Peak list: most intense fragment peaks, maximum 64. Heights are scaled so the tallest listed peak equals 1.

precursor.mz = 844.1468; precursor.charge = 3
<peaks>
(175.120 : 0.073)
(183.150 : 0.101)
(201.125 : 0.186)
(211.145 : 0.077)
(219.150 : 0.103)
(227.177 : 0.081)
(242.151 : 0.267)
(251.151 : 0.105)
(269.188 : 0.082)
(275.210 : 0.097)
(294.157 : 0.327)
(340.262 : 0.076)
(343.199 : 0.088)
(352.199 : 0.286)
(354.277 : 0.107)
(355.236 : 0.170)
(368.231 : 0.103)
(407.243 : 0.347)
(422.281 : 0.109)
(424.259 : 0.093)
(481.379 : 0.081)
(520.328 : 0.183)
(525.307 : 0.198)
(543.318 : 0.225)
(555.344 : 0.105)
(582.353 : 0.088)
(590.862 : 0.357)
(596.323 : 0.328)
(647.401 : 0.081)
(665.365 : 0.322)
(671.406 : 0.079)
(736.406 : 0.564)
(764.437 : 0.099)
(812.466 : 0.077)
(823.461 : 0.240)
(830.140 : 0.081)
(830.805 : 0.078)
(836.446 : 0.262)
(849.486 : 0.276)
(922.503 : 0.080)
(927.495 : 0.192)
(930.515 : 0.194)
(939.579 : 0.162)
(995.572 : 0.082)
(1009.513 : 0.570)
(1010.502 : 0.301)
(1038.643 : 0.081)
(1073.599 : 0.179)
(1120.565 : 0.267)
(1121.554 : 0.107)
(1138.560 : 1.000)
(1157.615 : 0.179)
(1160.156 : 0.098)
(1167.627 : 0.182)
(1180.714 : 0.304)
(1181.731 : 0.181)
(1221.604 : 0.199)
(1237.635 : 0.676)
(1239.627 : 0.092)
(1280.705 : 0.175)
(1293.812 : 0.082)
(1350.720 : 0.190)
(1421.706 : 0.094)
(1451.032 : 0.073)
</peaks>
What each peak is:
201.125	SL internal
242.151	b3
275.210	y2
343.199	b4
355.236	VAAL internal
368.231	PK(carb)V internal
422.281	y3
525.307	b6-H2O
543.318	b6
555.344	b11^2
582.353	b12-NH3^2
590.862	b12^2
647.401	b13^2
665.365	y5
671.406	b7
736.406	y6
849.486	y7
930.515	y16^2
939.579	b9
1009.513	y8
1038.643	b10
1120.565	y9-H2O
1121.554	y9-NH3
1138.560	y9
1180.714	b12
1237.635	y10
1293.812	b13
1350.720	y11
Putative peptide: AVATSLKPK(carb)VAALVEC(cam)IANEFKK
Probability correct: 90%
Mods: carbamylation on K9 and carbamidomethylation on C16
Elemental formula: C113H192N30O33S
Monoisotopic mass: 2529.3989 Da
Mass error: +7.8 ppm
Backbone bonds with an ion: 16 of 22
Protein: Putative conserved plasma membrane protein (A0A4D5RN48)
Residues: 117-139
Precursor neutral mass: 2529.419 Da
Order taken from the database: A1-A3, S5-L6, P8-K9, N19-E20

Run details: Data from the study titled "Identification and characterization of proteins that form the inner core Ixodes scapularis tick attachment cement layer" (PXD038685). Species listed for the study: Ixodes scapularis and Oryctolagus cuniculus. Sample details: extract: urea protein extract, trypsin digest. Proteolysis: trypsin. For these measurements the instrument was Q Exactive HF.